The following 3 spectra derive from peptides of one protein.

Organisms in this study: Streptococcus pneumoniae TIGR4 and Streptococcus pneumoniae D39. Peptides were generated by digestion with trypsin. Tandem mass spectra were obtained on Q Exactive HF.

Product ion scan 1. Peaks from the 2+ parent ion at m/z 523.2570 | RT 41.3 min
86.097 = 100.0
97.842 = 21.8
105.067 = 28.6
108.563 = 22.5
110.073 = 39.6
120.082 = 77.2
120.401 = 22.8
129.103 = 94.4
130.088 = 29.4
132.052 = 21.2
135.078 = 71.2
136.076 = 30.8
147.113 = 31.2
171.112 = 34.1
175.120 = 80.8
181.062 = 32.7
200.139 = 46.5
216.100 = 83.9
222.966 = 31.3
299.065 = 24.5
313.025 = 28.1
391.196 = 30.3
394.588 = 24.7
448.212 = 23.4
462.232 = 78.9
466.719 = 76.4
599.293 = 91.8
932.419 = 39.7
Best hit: IGFEHATDR (almost certain, 99%)
What each peak is: {"86.097": "immonium L/I", "599.293": "y5", "175.120": "y1", "462.232": "y4", "120.082": "immonium F", "466.719": "y8++", "932.419": "y8", "110.073": "immonium H", "171.112": "b2", "391.196": "y3"}

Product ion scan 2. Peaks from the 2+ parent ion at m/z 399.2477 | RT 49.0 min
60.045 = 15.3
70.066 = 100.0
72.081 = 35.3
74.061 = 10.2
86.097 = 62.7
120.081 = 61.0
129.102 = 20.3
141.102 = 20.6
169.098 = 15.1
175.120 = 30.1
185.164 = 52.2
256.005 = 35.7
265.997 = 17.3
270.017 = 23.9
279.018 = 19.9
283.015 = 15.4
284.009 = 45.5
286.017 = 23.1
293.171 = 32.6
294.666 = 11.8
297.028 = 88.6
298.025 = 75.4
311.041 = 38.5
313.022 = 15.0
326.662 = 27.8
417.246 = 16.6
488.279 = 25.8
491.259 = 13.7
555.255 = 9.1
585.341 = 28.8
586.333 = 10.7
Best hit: VLPAIER (highly likely, 95%)
What each peak is: {"70.066": "immonium P", "86.097": "immonium L/I", "185.164": "a2", "72.081": "immonium V", "293.171": "y5++", "175.120": "y1", "585.341": "y5", "488.279": "y4", "417.246": "y3"}

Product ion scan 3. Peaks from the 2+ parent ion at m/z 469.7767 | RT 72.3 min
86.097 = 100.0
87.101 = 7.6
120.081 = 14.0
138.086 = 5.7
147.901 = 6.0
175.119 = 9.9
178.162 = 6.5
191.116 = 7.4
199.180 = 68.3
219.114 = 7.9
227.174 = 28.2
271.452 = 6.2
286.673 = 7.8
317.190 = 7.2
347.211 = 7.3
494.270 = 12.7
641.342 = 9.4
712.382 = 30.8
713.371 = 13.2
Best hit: ILAFFATR (almost certain, 99%)
What each peak is: {"86.097": "immonium L/I", "199.180": "a2", "712.382": "y6", "227.174": "b2", "120.081": "immonium F", "494.270": "y4", "175.119": "y1", "641.342": "y5", "219.114": "internal-AF", "87.101": "immonium L/I isotope", "191.116": "internal-AF-CO"}

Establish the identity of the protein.
S1 RNA binding domain (SPD_0802, A0A0H2ZMZ1, Streptococcus pneumoniae).

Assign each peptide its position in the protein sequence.
IGFEHATDR (232-240), ILAFFATR (241-248), VLPAIER (268-274).

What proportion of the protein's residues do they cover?
covered=24; length=709 residues; coverage=3%